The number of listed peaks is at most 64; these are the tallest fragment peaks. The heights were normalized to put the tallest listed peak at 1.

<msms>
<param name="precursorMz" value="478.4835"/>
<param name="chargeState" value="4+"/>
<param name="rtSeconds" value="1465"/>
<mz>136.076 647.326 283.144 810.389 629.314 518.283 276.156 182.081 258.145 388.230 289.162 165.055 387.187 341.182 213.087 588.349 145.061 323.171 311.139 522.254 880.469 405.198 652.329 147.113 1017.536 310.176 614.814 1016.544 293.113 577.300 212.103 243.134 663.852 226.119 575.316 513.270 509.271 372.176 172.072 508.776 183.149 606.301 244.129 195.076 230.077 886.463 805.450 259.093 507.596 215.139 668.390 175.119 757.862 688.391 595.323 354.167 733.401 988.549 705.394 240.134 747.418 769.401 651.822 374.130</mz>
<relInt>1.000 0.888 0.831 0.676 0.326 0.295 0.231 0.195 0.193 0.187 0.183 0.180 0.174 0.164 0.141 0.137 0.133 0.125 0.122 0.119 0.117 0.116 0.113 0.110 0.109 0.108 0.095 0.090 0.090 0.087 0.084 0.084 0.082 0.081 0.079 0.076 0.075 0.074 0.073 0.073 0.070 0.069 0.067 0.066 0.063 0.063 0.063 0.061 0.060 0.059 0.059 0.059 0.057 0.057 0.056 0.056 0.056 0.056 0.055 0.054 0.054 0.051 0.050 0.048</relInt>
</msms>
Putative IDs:
- SGNDPNHFRPPGLPDKY | 99%
Mods: none | Precursor mass error: -1.2 ppm | Explained intensity: 24% | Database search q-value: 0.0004 | Source protein: Serum amyloid A protein (LOC103659450, A0A384BRG5) | Order taken from the database: S1-G2, N3-D4, P5-N6, F8-R9, P10-L13, P14-D15
Ion assignments: 136.076 [imm Y] | 145.061 [b2] | 182.081 [y1] | 310.176 [y2] | 341.182 [int. PDK] | 374.130 [b4] | 513.270 [y13^3] | 522.254 [y4] | 577.300 [int. PPGLPD] | 595.323 [y10^2] | 652.329 [int. PNHFR] | 663.852 [y11^2] | 769.401 [y13^2] | 886.463 [y8]

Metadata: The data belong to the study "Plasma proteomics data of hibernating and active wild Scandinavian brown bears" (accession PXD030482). organism=Ursus arctos arctos. Sample details: material: blood plasma (EDTA); extract: 50K MWCO filter permeate. The protein sample was treated with trypsin for digestion. Tandem mass spectra were obtained on Q Exactive HF by means of HCD fragmentation.